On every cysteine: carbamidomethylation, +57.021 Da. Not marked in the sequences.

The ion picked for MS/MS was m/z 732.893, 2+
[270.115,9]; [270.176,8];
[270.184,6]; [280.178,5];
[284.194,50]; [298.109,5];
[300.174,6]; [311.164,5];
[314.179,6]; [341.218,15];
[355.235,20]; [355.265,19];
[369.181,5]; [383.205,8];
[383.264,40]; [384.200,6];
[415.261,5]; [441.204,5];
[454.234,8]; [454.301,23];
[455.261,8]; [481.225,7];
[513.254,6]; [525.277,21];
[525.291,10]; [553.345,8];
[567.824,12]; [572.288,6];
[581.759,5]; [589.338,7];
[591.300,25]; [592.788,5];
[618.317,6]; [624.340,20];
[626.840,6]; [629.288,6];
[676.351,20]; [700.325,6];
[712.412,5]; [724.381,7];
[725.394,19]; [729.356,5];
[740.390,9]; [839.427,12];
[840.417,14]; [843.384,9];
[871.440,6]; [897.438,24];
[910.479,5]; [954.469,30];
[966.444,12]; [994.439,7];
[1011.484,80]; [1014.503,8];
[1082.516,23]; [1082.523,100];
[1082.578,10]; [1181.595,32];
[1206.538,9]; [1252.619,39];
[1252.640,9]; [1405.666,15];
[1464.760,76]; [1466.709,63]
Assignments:
m/z 270.115: y2 +NH
m/z 383.205: y3 +L
m/z 454.234: y4 +A
m/z 525.277: y5 +A
m/z 624.340: y6 +V
m/z 725.394: y7 +T
m/z 840.417: y8 +D
m/z 897.438: y9 +G
m/z 954.469: y10 +G
m/z 1011.484: y11 +G
m/z 1082.523: y12 +A
m/z 1181.595: y13 +V
m/z 591.300: y13^2+
m/z 1252.619: y14 +A
m/z 676.351: y15^2+ +V
m/z 284.194: b3 +IVA
m/z 383.264: b4 +V
m/z 454.301: b5 +A
m/z 740.390: b9
m/z 1082.578: b13
m/z 994.439: y11-NH3
m/z 724.381: parent-NH3^2+
m/z 341.218: int VAVA
m/z 355.235: int VAAL
Likeliest peptide: IVAVAGGGDTVAALNH [secure, 99%]
PTMs: none
Chemical formula: C63H105N19O21
Theoretical neutral mass: 1463.7732 Da
Bond coverage: 14 of 15
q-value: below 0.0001
Source protein: Phosphoglycerate kinase (pgk, B8H4J9)
Location: 347-362
Measured neutral mass: 1463.771 Da
Termini: one end was not made by the enzyme

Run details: The sample derives from Caulobacter vibrioides NA1000. Recorded for this sample: strain: NA1000; medium: PYE. Peptides were produced with trypsin as the protease. For these measurements the instrument was timsTOF Pro.